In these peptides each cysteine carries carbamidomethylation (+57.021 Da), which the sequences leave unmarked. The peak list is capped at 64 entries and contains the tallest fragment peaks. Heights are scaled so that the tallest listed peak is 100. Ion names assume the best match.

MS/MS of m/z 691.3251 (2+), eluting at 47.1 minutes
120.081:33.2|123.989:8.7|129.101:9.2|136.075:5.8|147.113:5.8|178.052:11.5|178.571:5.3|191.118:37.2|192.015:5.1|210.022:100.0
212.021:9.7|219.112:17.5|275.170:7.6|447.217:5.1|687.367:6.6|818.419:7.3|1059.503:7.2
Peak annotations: y1 +K 147.113, y2 +Q 275.170, y6 687.367, y7 +M 818.419, b2 +AF 219.112, y1-H2O 129.101, a2 191.118, imm(F) 120.081
Ranked matches:
* AFETDMANQVQK (probable, 90%)
Mods: none
Calculated monoisotopic mass: 1380.6344 Da
Error: +0.9 ppm
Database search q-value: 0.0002
Protein match: ABC transporter, ATP-binding protein (SP_1553, A0A0H2UR20)
Residues: 528-539
Taxon: Streptococcus pneumoniae
Order not fixed by the main ion series: A1-F2, E3-D5, A7-V10

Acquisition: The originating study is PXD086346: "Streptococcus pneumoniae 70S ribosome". Sample source (organism): Streptococcus pneumoniae TIGR4. Recorded for this sample: strain: TIGR4; material: purified 70S ribosome; extract: in-gel trypsin digest, three gel slices. The protease here was trypsin. Run on Q Exactive HF.